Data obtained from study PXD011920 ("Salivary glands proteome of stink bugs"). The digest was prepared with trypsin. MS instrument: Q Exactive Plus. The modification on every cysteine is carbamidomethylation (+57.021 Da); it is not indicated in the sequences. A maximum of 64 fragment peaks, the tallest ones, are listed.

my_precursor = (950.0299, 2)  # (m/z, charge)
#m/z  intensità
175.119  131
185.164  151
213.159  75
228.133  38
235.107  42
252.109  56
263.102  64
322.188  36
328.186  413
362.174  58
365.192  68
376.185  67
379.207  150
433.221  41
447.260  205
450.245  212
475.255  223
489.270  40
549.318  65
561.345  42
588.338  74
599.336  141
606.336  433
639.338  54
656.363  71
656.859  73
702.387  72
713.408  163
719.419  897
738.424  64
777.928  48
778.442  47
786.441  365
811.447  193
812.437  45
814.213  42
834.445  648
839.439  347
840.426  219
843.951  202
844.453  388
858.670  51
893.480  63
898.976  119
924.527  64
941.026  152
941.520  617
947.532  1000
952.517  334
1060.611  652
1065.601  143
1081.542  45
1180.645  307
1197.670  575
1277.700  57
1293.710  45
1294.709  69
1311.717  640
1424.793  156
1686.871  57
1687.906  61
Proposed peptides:
* IVEFLNHLVDIGVAGFR (prob. 0.50)
* IVEFLNHVLDIGVAGFR (prob. 0.45)
Two adjacent residues could be the other way round.
Observed mass: 1898.045 Da
What each peak is for the first candidate: y1 175.119, a2 185.164, b2 213.159, int(GVA) 228.133, y2 322.188, int(LVD) 328.186, int(LNH) 365.192, int(VEF) 376.185, y3 379.207, y4-NH3 433.221, y4 450.245, b8-NH3++ 475.255, b4 489.270, y5 549.318, y6 606.336, y7-NH3 702.387, y7 719.419, y8 834.445, y15++ 843.951, y15++ isotope 844.453, y16++ 893.480, parent-H2O++ 941.026, parent-NH3++ 941.520, b9 1065.601, b10 1180.645, b11 1293.710, b11 isotope 1294.709, y15 1686.871